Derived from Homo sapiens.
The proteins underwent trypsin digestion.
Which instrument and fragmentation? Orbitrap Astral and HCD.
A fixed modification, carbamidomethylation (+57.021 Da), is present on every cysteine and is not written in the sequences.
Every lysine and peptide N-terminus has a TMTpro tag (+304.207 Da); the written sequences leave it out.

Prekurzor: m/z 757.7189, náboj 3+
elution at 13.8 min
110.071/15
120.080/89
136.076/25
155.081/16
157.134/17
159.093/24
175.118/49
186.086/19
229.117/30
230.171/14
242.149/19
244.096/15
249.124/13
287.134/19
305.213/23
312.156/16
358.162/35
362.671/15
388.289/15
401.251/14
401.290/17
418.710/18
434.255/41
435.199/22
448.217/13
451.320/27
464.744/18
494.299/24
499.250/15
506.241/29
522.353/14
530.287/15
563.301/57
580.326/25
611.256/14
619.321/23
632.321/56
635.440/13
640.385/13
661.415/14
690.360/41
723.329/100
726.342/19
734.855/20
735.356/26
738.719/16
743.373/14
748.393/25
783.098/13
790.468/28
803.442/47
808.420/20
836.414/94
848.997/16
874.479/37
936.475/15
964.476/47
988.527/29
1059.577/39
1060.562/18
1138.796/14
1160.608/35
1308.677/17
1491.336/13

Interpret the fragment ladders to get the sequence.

The precursor appears at m/z 757.7189 with charge 3+; its neutral mass is 2270.135 Da.

The y-ion series, read from the C-terminus, with a start of 19.018 (water plus a proton):
y1 175.118: +156.100 = R
y3 435.199: +260.081 = a gap that fits E + M (order open)
y4 506.241: +71.042 = A
y5 619.321: +113.080 = L/I
y6 690.360: +71.039 = A
y7 803.442: +113.082 = L/I
y8 874.479: +71.037 = A
y9 988.527: +114.048 = N
y10 1059.577: +71.050 = A
y11 1160.608: +101.031 = T
Subtract the last y ion from the whole peptide (MH+): 1110.53 = an unread stretch

In the b series, reading runs from the N-terminus and begins at a proton (1.007):
b1 434.255: +433.248 = E with the terminal +304.21
b2 563.301: +129.046 = E
b3 723.329: +160.028 = C(+57.02)
b4 836.414: +113.085 = L/I
b5 964.476: +128.062 = Q

From b 964.476, y 1160.608 and the neutral mass: 147.07 = F

These steps get as far as EECLQFTANALALA[gap 260.081]R, leaving the gaps open. Leu and Ile weigh the same, so both are written L.

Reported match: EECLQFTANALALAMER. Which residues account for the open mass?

260.081: ME, 260.083 by calculation
Calculated mass 2270.136 Da; observed 2270.135 Da.

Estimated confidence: 99%
Assignments: y1 at 175.118 | y3 at 435.199 | y4 at 506.241 | y5 at 619.321 | y6 at 690.360 | y7 at 803.442 | y8 at 874.479 | y9 at 988.527 | y10 at 1059.577 | y10 2+ at 530.287 | y11 at 1160.608 | b1 at 434.255 | b2 at 563.301 | b3 at 723.329 | b4 at 836.414 | b5 at 964.476 | y2-NH3 at 287.134 | a4 at 808.420 | a5 at 936.475 | int AN at 186.086 | int LQ at 242.149 | int FT at 249.124 | int QFTA at 448.217 | immonium F at 120.080 | cleaved tag at 305.213